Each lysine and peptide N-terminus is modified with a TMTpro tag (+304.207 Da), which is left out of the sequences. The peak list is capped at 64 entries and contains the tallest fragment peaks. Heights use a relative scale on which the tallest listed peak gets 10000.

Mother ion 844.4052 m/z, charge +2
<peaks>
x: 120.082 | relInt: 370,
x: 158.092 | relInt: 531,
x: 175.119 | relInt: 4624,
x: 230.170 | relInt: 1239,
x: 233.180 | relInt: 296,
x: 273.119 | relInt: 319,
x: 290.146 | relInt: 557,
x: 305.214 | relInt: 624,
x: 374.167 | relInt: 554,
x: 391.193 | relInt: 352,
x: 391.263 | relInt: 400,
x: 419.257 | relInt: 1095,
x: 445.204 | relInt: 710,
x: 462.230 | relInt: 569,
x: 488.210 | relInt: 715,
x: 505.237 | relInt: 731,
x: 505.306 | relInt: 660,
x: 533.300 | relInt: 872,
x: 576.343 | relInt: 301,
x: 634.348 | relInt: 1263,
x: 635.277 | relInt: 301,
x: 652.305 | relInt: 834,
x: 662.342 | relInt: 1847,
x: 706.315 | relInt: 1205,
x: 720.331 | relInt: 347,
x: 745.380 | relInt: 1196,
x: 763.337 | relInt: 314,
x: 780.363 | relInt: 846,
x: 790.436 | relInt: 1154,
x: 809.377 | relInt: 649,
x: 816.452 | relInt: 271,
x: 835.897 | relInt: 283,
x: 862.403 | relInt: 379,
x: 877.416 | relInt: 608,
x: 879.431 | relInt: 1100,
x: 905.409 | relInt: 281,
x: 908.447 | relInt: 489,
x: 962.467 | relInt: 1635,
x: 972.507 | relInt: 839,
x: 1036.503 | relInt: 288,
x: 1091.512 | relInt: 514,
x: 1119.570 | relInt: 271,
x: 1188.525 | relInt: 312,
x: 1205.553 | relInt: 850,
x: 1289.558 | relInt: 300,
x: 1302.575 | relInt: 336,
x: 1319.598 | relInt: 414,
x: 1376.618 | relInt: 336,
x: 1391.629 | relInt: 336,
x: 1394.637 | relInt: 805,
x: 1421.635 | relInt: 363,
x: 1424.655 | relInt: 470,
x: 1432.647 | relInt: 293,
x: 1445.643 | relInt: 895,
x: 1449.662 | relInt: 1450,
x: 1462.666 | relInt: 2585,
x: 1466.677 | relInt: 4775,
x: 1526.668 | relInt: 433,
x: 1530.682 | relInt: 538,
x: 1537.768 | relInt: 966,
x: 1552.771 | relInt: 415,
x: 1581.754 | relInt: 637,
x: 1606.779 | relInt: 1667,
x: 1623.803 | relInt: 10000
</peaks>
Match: NNEM[Oxidation]VQFNTDR
Assignment confidence: 0.99
Modifications: oxidation on M4
Error: +0.1 ppm
Cleavages seen: 10 of 10
Observed mass: 1686.796 Da
Order not shown by the fragments: none
Peaks accounted for:
<peaks>
x: 120.082 | relInt: 370 | assignment: F immonium,
x: 158.092 | relInt: 531 | assignment: y1-NH3,
x: 175.119 | relInt: 4624 | assignment: y1,
x: 230.170 | relInt: 1239 | assignment: unknown,
x: 233.180 | relInt: 296 | assignment: unknown,
x: 273.119 | relInt: 319 | assignment: y2-NH3,
x: 290.146 | relInt: 557 | assignment: y2,
x: 305.214 | relInt: 624 | assignment: whole tag,
x: 374.167 | relInt: 554 | assignment: y3-NH3,
x: 391.193 | relInt: 352 | assignment: y3,
x: 391.263 | relInt: 400 | assignment: a1,
x: 419.257 | relInt: 1095 | assignment: b1,
x: 445.204 | relInt: 710 | assignment: unknown,
x: 462.230 | relInt: 569 | assignment: unknown,
x: 488.210 | relInt: 715 | assignment: y4-NH3,
x: 505.237 | relInt: 731 | assignment: y4,
x: 505.306 | relInt: 660 | assignment: a2,
x: 533.300 | relInt: 872 | assignment: b2,
x: 576.343 | relInt: 301 | assignment: unknown,
x: 634.348 | relInt: 1263 | assignment: a3,
x: 635.277 | relInt: 301 | assignment: y10++,
x: 652.305 | relInt: 834 | assignment: y5,
x: 662.342 | relInt: 1847 | assignment: b3,
x: 706.315 | relInt: 1205 | assignment: unknown,
x: 720.331 | relInt: 347 | assignment: unknown,
x: 745.380 | relInt: 1196 | assignment: b4-CH4SO,
x: 763.337 | relInt: 314 | assignment: y6-NH3,
x: 780.363 | relInt: 846 | assignment: y6,
x: 790.436 | relInt: 1154 | assignment: unknown,
x: 809.377 | relInt: 649 | assignment: b4,
x: 816.452 | relInt: 271 | assignment: unknown,
x: 835.897 | relInt: 283 | assignment: parent-NH3++,
x: 862.403 | relInt: 379 | assignment: y7-NH3,
x: 877.416 | relInt: 608 | assignment: unknown,
x: 879.431 | relInt: 1100 | assignment: y7,
x: 905.409 | relInt: 281 | assignment: unknown,
x: 908.447 | relInt: 489 | assignment: b5,
x: 962.467 | relInt: 1635 | assignment: y8-CH4SO,
x: 972.507 | relInt: 839 | assignment: b6-CH4SO,
x: 1036.503 | relInt: 288 | assignment: b6,
x: 1091.512 | relInt: 514 | assignment: y9-CH4SO,
x: 1119.570 | relInt: 271 | assignment: b7-CH4SO,
x: 1188.525 | relInt: 312 | assignment: unknown,
x: 1205.553 | relInt: 850 | assignment: y10-CH4SO,
x: 1289.558 | relInt: 300 | assignment: unknown,
x: 1302.575 | relInt: 336 | assignment: unknown,
x: 1319.598 | relInt: 414 | assignment: unknown,
x: 1376.618 | relInt: 336 | assignment: unknown,
x: 1391.629 | relInt: 336 | assignment: unknown,
x: 1394.637 | relInt: 805 | assignment: unknown,
x: 1421.635 | relInt: 363 | assignment: unknown,
x: 1424.655 | relInt: 470 | assignment: unknown,
x: 1432.647 | relInt: 293 | assignment: unknown,
x: 1445.643 | relInt: 895 | assignment: unknown,
x: 1449.662 | relInt: 1450 | assignment: unknown,
x: 1462.666 | relInt: 2585 | assignment: unknown,
x: 1466.677 | relInt: 4775 | assignment: unknown,
x: 1526.668 | relInt: 433 | assignment: unknown,
x: 1530.682 | relInt: 538 | assignment: unknown,
x: 1537.768 | relInt: 966 | assignment: unknown,
x: 1552.771 | relInt: 415 | assignment: unknown,
x: 1581.754 | relInt: 637 | assignment: unknown,
x: 1606.779 | relInt: 1667 | assignment: unknown,
x: 1623.803 | relInt: 10000 | assignment: unknown
</peaks>

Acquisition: The sample analysed here came from Mus musculus. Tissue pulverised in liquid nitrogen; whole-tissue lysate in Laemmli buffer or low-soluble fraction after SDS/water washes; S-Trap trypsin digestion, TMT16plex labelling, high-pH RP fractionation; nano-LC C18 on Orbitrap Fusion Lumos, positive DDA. Sample conditions: strain: C57BL/6J; genotype: wild type; mixed in run: ages 6, 15, 24 and 30 months. Enzyme: trypsin. The mass spectrometer was Orbitrap Fusion Lumos.